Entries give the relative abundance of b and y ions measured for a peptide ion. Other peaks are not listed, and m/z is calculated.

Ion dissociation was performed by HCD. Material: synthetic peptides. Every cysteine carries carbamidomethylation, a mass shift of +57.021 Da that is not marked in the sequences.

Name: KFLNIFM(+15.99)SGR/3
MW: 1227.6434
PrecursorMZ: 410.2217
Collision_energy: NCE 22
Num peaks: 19
175.119 10 y1
232.140 50 y2
233.608 50 y4^2+
252.152 10 b4^2+
276.171 10 b2
307.142 270 y5^2+
308.694 20 b5^2+
319.172 450 y3
363.684 30 y6^2+
382.229 50 b6^2+
389.255 30 b3
420.705 10 y7^2+
455.746 20 b7^2+
466.208 999 y4
503.298 270 b4
613.276 370 y5
616.382 869 b5
726.360 10 y6
763.450 90 b6

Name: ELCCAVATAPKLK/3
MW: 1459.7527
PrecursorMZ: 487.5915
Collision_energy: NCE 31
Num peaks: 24
147.113 90 y1
243.134 70 b2
243.176 120 y4^2+
260.197 130 y2
278.694 70 y5^2+
329.218 70 y6^2+
364.737 140 y7^2+
388.292 50 y3
403.165 50 b3
414.271 70 y8^2+
449.790 110 y9^2+
485.345 949 y4
529.805 280 y10^2+
556.382 350 y5
563.195 70 b4
609.820 380 y11^2+
634.232 140 b5
657.429 629 y6
728.466 999 y7
733.301 50 b6
804.338 10 b7
827.535 330 y8
898.572 160 y9
1058.603 30 y10

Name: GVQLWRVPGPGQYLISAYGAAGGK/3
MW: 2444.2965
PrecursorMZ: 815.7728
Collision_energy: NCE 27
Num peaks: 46
147.113 30 y1
157.097 100 b2
204.134 50 y2
261.156 120 y3
285.156 460 b3
332.193 100 y4
398.240 140 b4
403.230 70 y5
447.738 20 y10^2+
460.251 240 y6
468.774 20 b8^2+
574.322 30 b11^2+
584.319 50 b5
623.315 300 y7
638.352 200 b12^2+
694.352 270 y8
719.883 440 b13^2+
726.878 110 y15^2+
740.420 220 b6
755.388 10 y16^2+
776.425 360 b14^2+
781.384 999 y9
803.915 679 y17^2+
832.967 120 b15^2+
839.489 719 b7
853.449 70 y18^2+
876.483 40 b16^2+
894.468 749 y10
912.002 30 b17^2+
931.500 220 y19^2+
993.563 130 b9
1007.552 340 y11
1022.044 10 b19^2+
1024.539 430 y20^2+
1057.563 10 b20^2+
1081.081 280 y21^2+
1145.111 70 y22^2+
1147.637 50 b11
1170.615 200 y12
1275.696 90 b12
1298.674 20 y13
1355.695 20 y14
1438.759 40 b13
1509.770 20 y16
1551.843 30 b14
1606.822 20 y17

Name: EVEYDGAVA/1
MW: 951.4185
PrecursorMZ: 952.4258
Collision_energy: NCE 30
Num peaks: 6
189.123 210 y2
229.118 999 b2
358.161 869 b3
636.251 130 b5
693.273 210 b6
764.310 579 b7